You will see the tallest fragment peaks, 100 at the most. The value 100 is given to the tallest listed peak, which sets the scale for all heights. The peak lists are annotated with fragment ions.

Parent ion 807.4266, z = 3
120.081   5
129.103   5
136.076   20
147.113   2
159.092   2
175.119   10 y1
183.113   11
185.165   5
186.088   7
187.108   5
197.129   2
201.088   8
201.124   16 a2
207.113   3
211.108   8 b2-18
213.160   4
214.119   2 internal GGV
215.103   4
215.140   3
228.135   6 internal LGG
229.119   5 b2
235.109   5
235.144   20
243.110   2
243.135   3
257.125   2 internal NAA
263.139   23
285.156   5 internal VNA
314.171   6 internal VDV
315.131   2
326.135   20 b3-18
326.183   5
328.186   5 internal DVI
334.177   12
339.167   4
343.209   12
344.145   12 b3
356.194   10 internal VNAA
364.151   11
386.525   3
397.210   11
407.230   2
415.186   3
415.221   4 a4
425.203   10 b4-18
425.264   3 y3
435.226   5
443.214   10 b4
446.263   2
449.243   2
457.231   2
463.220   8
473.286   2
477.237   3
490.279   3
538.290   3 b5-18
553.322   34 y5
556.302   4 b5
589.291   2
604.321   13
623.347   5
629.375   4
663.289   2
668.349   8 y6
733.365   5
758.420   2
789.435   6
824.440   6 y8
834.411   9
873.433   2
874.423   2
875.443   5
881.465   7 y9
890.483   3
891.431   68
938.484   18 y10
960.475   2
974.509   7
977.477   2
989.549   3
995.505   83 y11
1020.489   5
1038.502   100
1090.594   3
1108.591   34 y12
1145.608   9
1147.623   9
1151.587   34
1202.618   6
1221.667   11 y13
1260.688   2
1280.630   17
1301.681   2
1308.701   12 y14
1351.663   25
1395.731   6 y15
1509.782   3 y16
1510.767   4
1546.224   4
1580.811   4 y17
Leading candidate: EVDVIVNAANSSLLGGGGVDGAIHR, 99%
Elemental formula: C102H170N32O36
Intensity explained: 39%
Backbone bonds with an ion: 18 of 24
Probable co-eluting peptide: VYAEIFGTENFPAR (2+, m/z 807.40): b2 263.139, b3 334.177, y3 343.209, b4 463.220, y4 490.279, y5 604.321, y6 733.365, y7 834.411, y8 891.431, y9 1038.502, y10 1151.587, y11 1280.630, y12 1351.663

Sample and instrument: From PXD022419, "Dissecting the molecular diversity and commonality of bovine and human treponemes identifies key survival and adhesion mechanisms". Conditions of this sample: organism: Treponema phagedenis; material: cell pellet. Protein digestion was performed with trypsin. Measurements were performed with Q Exactive as the instrument.